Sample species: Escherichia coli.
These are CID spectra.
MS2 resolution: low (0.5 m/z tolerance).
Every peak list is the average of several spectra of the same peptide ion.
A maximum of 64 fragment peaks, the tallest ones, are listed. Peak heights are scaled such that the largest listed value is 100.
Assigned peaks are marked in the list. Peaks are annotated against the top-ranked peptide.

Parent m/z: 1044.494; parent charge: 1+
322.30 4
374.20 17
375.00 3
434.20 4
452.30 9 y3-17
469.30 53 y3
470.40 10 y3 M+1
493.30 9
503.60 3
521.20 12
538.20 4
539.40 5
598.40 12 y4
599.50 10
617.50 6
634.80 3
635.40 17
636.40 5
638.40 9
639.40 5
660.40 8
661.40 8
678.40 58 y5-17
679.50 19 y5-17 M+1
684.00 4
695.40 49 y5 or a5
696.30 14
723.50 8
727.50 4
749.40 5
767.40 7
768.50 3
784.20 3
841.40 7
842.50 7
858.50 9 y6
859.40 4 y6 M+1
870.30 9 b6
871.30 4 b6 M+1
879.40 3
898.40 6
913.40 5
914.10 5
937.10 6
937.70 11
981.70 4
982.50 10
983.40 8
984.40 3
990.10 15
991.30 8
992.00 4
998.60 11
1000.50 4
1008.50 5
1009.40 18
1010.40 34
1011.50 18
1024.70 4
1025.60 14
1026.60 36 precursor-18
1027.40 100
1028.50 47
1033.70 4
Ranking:
1) WYPEFFR | very high, 99%
Calculated mass: 1043.4865 Da | Intensity explained: 33% | Backbone bonds with an ion: 4 of 6 | Species: Escherichia coli